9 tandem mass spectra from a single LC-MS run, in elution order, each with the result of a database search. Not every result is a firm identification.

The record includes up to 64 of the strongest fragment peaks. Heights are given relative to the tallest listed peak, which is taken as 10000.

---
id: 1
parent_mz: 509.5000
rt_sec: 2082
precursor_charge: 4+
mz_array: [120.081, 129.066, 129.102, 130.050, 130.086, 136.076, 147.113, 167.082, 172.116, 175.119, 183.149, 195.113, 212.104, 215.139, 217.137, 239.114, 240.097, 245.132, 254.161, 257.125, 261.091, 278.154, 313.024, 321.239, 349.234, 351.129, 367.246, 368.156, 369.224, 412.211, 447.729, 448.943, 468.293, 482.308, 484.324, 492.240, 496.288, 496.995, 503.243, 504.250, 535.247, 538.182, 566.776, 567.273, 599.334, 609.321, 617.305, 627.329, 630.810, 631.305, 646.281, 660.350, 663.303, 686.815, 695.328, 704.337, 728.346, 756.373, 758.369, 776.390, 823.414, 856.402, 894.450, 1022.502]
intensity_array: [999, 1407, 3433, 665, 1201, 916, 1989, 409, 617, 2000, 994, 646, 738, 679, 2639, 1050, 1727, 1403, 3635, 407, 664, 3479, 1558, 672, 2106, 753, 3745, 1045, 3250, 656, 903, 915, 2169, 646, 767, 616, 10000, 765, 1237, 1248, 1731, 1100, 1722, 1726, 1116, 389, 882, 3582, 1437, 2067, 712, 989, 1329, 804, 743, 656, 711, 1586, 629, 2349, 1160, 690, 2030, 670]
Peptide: RPLEMEQQQAYRPEMK as its M+1 isotope
Estimated confidence: 30%
Next best: RPLEMEQQ[+0.9840]QAYRPEMK (confidence 30%); RPLEMEQ[+0.9840]QQAYRPEMK (confidence 20%); RPLEMEQQQ[+0.9840]AYRPEMK (confidence 5%)
Taxon: Homo sapiens
Identified fragments, taking the likeliest candidate: 496.288 is b4, 367.246 is b3, 254.161 is b2, 627.329 is b5, 278.154 is y2, 129.102 is y1-H2O, 468.293 is a4, 349.234 is b3-H2O, 631.305 is y10-NH3++, 894.450 is y7, 175.119 is b3-H2O++, 147.113 is y1, 567.273 is y9-NH3++, 566.776 is y9-H2O++, 756.373 is b6, 630.810 is y10-H2O++, 504.250 is y4, 503.243 is y8-NH3++, 130.086 is y1-NH3, 823.414 is y6, 599.334 is a5, 660.350 is y5, 136.076 is immonium Y, 447.729 is y7++, 695.328 is y11-H2O++, 1022.502 is y8, 261.091 is EM internal, 704.337 is y11++, 412.211 is y6++, 257.125 is QQ internal, 609.321 is b5-H2O

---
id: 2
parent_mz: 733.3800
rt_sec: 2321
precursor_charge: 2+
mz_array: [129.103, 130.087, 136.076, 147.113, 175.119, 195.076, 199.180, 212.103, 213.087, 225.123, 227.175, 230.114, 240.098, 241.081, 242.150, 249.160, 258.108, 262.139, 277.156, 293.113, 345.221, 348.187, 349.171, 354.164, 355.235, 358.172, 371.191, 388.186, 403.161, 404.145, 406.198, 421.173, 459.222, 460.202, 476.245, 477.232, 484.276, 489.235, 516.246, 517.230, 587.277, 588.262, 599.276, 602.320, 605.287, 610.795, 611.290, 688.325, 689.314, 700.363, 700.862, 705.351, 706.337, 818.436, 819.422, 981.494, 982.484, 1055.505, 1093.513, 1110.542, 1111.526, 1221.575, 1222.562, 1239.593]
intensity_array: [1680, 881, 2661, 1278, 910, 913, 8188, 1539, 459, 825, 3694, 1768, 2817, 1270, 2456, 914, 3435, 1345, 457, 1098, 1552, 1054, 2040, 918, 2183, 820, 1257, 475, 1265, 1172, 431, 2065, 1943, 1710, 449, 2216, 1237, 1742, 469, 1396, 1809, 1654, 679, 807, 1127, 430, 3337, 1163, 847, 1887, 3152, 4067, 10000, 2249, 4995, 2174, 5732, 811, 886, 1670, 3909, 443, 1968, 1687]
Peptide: ILQEYITQQSN[+0.9840]K
Estimated confidence: 98%
Next best: none close
Backbone bonds with an ion: 10 of 11
Taxon: Homo sapiens
Identified fragments: 706.337 is y6, 199.180 is a2, 982.484 is y8, 819.422 is y7, 1111.526 is y9, 227.175 is b2, 258.108 is QE internal, 611.290 is y10-H2O++, 240.098 is QE-H2O internal, 136.076 is immonium Y, 242.150 is LQ internal, 477.232 is y4, 355.235 is b3, 421.173 is QEY internal, 349.171 is y3, 1222.562 is y10-NH3, 459.222 is y4-H2O, 587.277 is y5-H2O, 230.114 is TQ internal, 460.202 is y4-NH3, 1239.593 is y10, 129.103 is y1-H2O, 588.262 is y5-NH3, 212.103 is TQ-H2O internal, 262.139 is y2, 147.113 is y1, 403.161 is QEY-H2O internal, 371.191 is LQE internal, 484.276 is b4, 688.325 is y6-H2O, 605.287 is y5, 293.113 is EY internal, 249.160 is YI-CO internal, 1093.513 is y9-H2O, 130.087 is y1-NH3, 689.314 is y6-NH3, 358.172 is TQQ internal, 388.186 is EYI-H2O internal, 277.156 is YI internal, 1221.575 is y10-H2O, 406.198 is EYI internal

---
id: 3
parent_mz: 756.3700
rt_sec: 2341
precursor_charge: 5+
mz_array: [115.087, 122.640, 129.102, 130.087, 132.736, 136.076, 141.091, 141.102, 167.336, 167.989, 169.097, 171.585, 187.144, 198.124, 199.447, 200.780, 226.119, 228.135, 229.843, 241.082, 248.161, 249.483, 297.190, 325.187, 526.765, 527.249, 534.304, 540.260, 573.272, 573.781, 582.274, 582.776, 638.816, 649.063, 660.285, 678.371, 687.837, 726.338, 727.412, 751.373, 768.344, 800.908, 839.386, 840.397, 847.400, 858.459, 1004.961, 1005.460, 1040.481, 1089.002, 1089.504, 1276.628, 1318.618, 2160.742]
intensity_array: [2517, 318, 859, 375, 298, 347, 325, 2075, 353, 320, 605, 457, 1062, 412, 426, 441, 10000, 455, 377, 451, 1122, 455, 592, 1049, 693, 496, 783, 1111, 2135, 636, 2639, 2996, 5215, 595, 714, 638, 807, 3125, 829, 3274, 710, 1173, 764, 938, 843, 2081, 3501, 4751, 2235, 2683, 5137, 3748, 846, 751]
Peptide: SDVTHHAVTSQLPQVPAGAGSRPIGEQEEEEYETK as its M+1 isotope
Estimated confidence: 90%
Next best: none close
Backbone bonds with an ion: 9 of 34
Taxon: Homo sapiens
Identified fragments: 226.119 is PQ internal, 638.816 is b12++, 1089.504 is y20++ iso1, 1005.460 is y18++ iso1, 1276.628 is b12, 1004.961 is y18++, 751.373 is b14++, 726.338 is y20+++, 582.776 is b11++ iso1, 1089.002 is y20++, 582.274 is b11++, 1040.481 is y19++, 573.272 is b11-H2O++, 141.102 is PA-CO internal, 800.908 is b15++, 248.161 is y2, 540.260 is y4, 325.187 is PQV internal, 129.102 is y1-H2O, 847.400 is b8, 169.097 is PA internal, 228.135 is QV internal, 198.124 is PQ-CO internal, 130.087 is y1-NH3, 136.076 is immonium Y

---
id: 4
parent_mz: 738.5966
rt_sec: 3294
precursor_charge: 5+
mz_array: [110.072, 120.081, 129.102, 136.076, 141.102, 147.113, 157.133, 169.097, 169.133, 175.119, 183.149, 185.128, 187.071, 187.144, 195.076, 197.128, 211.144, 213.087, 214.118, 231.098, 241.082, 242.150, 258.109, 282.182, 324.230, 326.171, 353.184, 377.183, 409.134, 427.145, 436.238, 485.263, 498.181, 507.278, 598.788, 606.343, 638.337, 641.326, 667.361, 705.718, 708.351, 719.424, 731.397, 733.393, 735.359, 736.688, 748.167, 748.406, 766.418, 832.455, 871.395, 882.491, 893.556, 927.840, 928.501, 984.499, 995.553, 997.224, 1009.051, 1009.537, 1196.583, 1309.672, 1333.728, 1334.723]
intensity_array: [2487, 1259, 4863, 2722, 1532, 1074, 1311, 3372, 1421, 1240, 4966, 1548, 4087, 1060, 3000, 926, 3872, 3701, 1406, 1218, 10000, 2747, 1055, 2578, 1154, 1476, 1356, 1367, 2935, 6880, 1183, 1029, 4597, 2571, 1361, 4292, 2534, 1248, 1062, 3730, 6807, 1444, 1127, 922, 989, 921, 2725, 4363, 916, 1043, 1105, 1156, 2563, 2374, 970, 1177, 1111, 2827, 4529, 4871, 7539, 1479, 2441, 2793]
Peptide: EEEGALAPLLSHGQVHFLWIKHSNLYLVATTSK
Estimated confidence: 90%
Next best: none close
Backbone bonds with an ion: 9 of 32
Taxon: Homo sapiens
Identified fragments: 241.082 is b2-H2O, 427.145 is b4-H2O, 708.351 is b14-NH3++, 129.102 is y1-H2O, 498.181 is b5-H2O, 606.343 is y6, 997.224 is y26+++, 1334.723 is y12 iso1, 242.150 is GAL internal, 136.076 is immonium Y, 282.182 is LAP internal, 507.278 is y5, 110.072 is immonium H, 1333.728 is y12, 719.424 is y7, 120.081 is immonium F, 231.098 is a2, 436.238 is y4, 882.491 is y8, 324.230 is PLL internal, 731.397 is y13++, 147.113 is y1, 667.361 is y12++, 258.109 is EGA internal

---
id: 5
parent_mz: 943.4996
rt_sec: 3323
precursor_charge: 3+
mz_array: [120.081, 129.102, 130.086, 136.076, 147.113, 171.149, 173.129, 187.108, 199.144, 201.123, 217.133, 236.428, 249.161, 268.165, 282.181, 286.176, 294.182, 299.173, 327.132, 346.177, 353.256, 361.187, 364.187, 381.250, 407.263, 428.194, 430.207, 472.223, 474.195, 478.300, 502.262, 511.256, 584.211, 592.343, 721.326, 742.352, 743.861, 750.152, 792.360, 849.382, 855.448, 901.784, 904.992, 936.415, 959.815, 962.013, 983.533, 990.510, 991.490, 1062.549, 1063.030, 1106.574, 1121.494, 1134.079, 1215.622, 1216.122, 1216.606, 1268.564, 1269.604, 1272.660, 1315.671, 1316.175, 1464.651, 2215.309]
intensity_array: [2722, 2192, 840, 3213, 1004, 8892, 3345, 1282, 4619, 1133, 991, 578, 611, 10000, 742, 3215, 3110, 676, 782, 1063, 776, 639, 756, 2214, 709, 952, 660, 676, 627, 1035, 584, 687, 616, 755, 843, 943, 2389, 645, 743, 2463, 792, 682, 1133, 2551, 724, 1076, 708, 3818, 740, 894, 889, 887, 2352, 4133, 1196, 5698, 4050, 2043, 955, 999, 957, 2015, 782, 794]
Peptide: VVSIYGSSIDVELQQRAVEYNALFK
Estimated confidence: 90%
Next best: none close
Backbone bonds with an ion: 11 of 24
Taxon: Homo sapiens
Identified fragments: 268.165 is b3-H2O, 171.149 is a2, 199.144 is b2, 1134.079 is y20++, 173.129 is SI-CO internal, 286.176 is b3, 136.076 is immonium Y, 294.182 is y2, 120.081 is immonium F, 381.250 is b4-H2O, 129.102 is y1-H2O, 1316.175 is y23++ iso1, 187.108 is VS internal, 1215.622 is y21++, 201.123 is SI internal, 962.013 is y16++, 346.177 is SIY-H2O internal, 478.300 is y4, 147.113 is y1, 1315.671 is y23++, 130.086 is y1-NH3, 364.187 is SIY internal, 592.343 is y5, 407.263 is y3, 983.533 is y8, 299.173 is NAL internal

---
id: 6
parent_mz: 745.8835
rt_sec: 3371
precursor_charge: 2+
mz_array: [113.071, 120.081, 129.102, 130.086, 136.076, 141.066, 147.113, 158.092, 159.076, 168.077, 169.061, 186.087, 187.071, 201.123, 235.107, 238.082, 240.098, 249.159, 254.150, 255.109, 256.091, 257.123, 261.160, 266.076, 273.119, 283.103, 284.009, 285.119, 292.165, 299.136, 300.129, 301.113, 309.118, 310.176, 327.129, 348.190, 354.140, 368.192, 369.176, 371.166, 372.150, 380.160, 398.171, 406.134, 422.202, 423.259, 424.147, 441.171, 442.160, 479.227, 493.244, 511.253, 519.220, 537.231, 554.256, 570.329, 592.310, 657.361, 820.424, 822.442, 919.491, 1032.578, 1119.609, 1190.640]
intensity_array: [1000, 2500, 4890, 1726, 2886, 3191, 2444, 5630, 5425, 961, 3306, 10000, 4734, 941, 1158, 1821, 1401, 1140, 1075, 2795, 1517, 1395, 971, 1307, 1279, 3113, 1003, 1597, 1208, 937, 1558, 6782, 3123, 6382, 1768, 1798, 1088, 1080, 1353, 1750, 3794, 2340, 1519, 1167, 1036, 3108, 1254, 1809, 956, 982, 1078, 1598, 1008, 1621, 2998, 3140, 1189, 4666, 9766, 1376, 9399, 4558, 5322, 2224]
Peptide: NAN[+0.9840]ASLVYSFLYK
Estimated confidence: 80%
Next best: N[+0.9840]ANASLVYSFLYK (confidence 15%)
Localization is not certain.
Taxon: Homo sapiens
Identified fragments, taking the likeliest candidate: 186.087 is b2, 820.424 is y6, 919.491 is y7, 301.113 is b3, 310.176 is y2, 158.092 is a2, 159.076 is AS internal, 1119.609 is y9, 129.102 is y1-H2O, 187.071 is AN[+0.9840] internal, 657.361 is y5, 1032.578 is y8, 372.150 is b4, 169.061 is b2-NH3, 141.066 is AS-H2O internal, 570.329 is y4, 283.103 is b3-H2O, 423.259 is y3, 554.256 is b6-H2O, 136.076 is immonium Y, 120.081 is immonium F, 147.113 is y1, 380.160 is YSF-H2O internal, 1190.640 is y10, 441.171 is b5-H2O, 348.190 is SFL internal, 130.086 is y1-NH3, 511.253 is YSFL internal, 398.171 is YSF internal, 273.119 is a3, 292.165 is y2-H2O, 235.107 is SF internal, 354.140 is b4-H2O, 261.160 is FL internal, 168.077 is b2-H2O, 442.160 is b5-NH3, 201.123 is SL internal

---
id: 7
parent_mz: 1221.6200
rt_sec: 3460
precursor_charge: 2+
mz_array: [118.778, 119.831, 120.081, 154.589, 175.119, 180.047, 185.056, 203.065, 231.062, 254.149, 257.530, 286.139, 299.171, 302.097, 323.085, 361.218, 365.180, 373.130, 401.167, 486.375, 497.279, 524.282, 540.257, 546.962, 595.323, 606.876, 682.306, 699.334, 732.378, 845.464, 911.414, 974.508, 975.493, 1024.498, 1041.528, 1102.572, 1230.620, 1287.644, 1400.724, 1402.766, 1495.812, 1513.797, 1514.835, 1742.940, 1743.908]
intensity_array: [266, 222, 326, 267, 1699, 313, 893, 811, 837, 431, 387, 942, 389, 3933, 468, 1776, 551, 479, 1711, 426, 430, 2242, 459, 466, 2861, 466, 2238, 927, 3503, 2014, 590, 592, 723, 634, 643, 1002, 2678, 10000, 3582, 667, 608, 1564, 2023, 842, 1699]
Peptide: DDAVANLTQ[+0.9840]LIGGAQELHAYSVR
Estimated confidence: 85%
Next best: DDAVANLTQLIGGAQELHAYSVR as its M+1 isotope (confidence 10%)
Backbone bonds with an ion: 16 of 22
Taxon: Homo sapiens
Identified fragments, taking the likeliest candidate: 1287.644 is y12, 302.097 is b3, 1400.724 is y13, 732.378 is y6, 595.323 is y5, 1230.620 is y11, 524.282 is y4, 682.306 is b7-NH3, 845.464 is y7, 361.218 is y3, 401.167 is b4, 175.119 is y1, 1743.908 is y16, 1513.797 is y14, 1102.572 is y9, 286.139 is DAV internal, 699.334 is b7, 231.062 is b2, 203.065 is a2, 1041.528 is b20++, 1024.498 is b10-H2O, 1495.812 is y14-H2O, 974.508 is y8, 911.414 is b9-H2O, 299.171 is ANL internal

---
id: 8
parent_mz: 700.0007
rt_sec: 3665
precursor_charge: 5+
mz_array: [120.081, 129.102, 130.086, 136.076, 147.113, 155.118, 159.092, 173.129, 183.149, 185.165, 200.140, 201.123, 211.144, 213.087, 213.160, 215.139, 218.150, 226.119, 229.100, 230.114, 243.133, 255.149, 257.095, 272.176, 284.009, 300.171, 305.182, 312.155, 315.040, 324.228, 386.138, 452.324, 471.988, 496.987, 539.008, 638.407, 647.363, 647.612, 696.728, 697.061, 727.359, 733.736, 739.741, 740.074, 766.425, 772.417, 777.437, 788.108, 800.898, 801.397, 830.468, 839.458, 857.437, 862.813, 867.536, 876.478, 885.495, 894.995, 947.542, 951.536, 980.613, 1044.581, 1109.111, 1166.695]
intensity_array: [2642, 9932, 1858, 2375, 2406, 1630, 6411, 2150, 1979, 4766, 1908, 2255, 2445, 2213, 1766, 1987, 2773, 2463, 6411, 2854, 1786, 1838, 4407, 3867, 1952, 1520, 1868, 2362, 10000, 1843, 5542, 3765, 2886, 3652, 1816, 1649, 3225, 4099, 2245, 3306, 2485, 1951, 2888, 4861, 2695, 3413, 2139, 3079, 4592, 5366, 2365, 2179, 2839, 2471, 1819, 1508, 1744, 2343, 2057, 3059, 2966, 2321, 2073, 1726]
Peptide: LSTQVKPLIWIESVIEKFSHSRVEIMVKAK
Estimated confidence: 90%
Next best: none close
Backbone bonds with an ion: 12 of 29
Taxon: Homo sapiens
Identified fragments: 129.102 is y1-H2O, 159.092 is immonium W, 740.074 is y19+++ iso1, 452.324 is KPLI internal, 697.061 is y18+++ iso1, 951.536 is y16++, 980.613 is b9, 739.741 is y19+++, 218.150 is y2, 766.425 is y13++, 120.081 is immonium F, 147.113 is y1, 830.468 is y14++, 894.995 is y15++, 1044.581 is y18++, 201.123 is b2, 696.728 is y18+++, 839.458 is y21+++, 173.129 is a2, 777.437 is y20+++, 1109.111 is y19++, 200.140 is y2-H2O, 130.086 is y1-NH3, 324.228 is PLI internal, 867.536 is b8, 1166.695 is b10

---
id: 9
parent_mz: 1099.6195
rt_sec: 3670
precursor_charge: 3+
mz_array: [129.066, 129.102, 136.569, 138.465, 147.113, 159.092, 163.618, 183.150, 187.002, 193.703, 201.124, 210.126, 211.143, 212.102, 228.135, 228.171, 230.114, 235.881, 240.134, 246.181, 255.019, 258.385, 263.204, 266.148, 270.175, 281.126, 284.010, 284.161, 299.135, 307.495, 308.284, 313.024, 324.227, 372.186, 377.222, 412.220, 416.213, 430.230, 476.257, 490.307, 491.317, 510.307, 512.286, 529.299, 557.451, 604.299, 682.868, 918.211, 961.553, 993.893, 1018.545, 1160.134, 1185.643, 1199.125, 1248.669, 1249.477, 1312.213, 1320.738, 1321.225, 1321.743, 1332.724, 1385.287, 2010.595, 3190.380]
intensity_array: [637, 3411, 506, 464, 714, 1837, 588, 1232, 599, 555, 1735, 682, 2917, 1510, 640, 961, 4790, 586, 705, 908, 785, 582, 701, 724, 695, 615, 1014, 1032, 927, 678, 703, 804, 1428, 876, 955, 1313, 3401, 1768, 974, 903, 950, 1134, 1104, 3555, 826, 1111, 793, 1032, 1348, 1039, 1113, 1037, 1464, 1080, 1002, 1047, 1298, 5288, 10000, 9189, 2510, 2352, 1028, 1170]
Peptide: LSTQVKPLIWIESVIEKFSHSRVEIMVK
Estimated confidence: 90%
Next best: none close
Backbone bonds with an ion: 11 of 27
Taxon: Homo sapiens
Identified fragments: 1320.738 is y22++, 529.299 is b5, 129.102 is y1-H2O, 416.213 is STQV internal, 1332.724 is y11, 159.092 is immonium W, 430.230 is b4, 201.124 is b2, 1185.643 is y10, 324.227 is PLI internal, 961.553 is y8, 412.220 is b4-H2O, 1312.213 is y22-NH3++, 510.307 is PLIW internal, 1160.134 is b20-NH3++, 284.161 is b3-H2O, 228.171 is y2-H2O, 377.222 is y3, 246.181 is y2, 490.307 is y4, 147.113 is y1

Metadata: The sample comes from Homo sapiens. The proteins underwent trypsin digestion. These are HCD spectra.